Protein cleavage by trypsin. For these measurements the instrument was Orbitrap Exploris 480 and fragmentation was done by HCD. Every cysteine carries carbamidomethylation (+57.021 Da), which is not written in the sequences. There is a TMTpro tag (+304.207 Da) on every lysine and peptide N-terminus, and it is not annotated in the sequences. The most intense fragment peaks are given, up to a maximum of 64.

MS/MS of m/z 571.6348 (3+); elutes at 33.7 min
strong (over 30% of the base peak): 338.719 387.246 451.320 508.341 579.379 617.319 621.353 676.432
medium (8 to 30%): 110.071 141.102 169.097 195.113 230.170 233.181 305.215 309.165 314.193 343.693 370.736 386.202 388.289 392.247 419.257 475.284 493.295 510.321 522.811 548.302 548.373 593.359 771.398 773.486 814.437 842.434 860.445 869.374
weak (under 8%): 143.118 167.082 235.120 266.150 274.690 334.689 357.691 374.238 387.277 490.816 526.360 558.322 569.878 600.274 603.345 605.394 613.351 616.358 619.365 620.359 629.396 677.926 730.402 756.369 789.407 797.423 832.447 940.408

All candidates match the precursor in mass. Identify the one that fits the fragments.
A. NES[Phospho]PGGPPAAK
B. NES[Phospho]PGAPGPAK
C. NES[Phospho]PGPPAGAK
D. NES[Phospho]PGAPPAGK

Choice D, NES[Phospho]PGAPPAGK. Match counts for b and y ions: 4 for A, 9 for B, 6 for C and 11 for D.

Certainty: confident, 99%
Peak labels: y5++ 387.25, y4++ 338.72, y2 508.34, y3 579.38, y4 676.43, b3-H3PO4 617.32, y1 451.32, b6-H3PO4 842.43, b5-H3PO4 771.40, tag ion 305.22, int AP-CO 141.10, b1 419.26, y5 773.49, int AP 169.10, b2 548.30, b5 869.37, int PP 195.11, b6 940.41, int APP 266.15